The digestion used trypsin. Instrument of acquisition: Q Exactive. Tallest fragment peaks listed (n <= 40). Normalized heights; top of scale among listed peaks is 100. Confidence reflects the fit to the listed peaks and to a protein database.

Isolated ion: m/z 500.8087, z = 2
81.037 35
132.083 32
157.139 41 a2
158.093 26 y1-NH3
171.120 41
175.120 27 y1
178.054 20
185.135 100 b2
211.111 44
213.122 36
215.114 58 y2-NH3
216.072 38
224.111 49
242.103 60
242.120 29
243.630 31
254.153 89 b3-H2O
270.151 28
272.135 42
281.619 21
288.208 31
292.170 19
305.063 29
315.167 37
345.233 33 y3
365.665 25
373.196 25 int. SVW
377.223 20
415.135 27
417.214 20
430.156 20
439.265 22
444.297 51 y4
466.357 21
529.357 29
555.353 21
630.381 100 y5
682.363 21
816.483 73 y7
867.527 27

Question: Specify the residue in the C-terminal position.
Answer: R, that is, arginine.

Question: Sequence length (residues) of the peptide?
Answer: 9 residues long.

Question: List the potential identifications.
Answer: AISVWVLGR (prob. 99%)

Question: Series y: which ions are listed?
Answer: y1, y3, y4, y5 and y7.